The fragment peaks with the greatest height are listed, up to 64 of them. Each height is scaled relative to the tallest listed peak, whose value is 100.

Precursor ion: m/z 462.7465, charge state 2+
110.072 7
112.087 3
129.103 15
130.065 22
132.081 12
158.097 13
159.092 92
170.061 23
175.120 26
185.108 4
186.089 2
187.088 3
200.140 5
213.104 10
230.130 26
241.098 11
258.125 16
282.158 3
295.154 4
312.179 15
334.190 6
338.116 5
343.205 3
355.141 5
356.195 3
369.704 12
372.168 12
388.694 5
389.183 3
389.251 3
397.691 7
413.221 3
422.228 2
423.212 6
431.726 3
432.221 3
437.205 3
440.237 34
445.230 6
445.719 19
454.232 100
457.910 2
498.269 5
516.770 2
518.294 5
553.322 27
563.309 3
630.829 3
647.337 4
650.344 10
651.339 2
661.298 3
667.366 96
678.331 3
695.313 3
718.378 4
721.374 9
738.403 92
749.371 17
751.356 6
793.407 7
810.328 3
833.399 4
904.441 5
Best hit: WANIQHR, probability 99%
Modified residues: none; Formula: C41H61N15O10; Monoisotopic mass: 923.4726 Da; Share of listed intensity explained: 69%; Backbone bonds with an ion: 6 of 6; Source protein: Probable transcriptional regulatory protein DVU_2259 (DVU_2259, P62035); Taxon: Nitratidesulfovibrio vulgaris; Neutral mass: 923.478 Da
Peak identities:
110.07  H immonium
112.09  R-NH3 immonium
159.09  W immonium
175.12  y1
186.09  int. AN
230.13  a2
258.13  b2
295.15  y2-NH3
312.18  y2
334.19  y5^2
355.14  b3-NH3
356.20  int. NIQ
369.70  y6^2
372.17  b3
422.23  y3-H2O
423.21  y3-NH3
440.24  y3
454.23  precursor-NH3^2
553.32  y4
650.34  y5-NH3
667.37  y5
721.37  y6-NH3
738.40  y6
Apparently also in the isolation window: KLDKADAEETLR [z=3] - y3 389.25, y4 518.29, y5 647.34, y6 718.38, y7 833.40, y8 904.44

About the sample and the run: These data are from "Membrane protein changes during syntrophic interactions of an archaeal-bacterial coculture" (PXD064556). Species in the dataset: Nitratidesulfovibrio vulgaris str. Hildenborough and Methanococcus maripaludis S2. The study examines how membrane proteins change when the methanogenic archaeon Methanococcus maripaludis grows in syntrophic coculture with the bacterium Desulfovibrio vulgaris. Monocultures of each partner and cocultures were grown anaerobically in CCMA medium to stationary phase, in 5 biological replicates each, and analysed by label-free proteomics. Sample conditions: material: whole cells; medium: CCMA medium, anaerobic, 37 °C; time: stationary phase. Digestion protease: trypsin. Spectra from Orbitrap Exploris 480, fragmentation method HCD.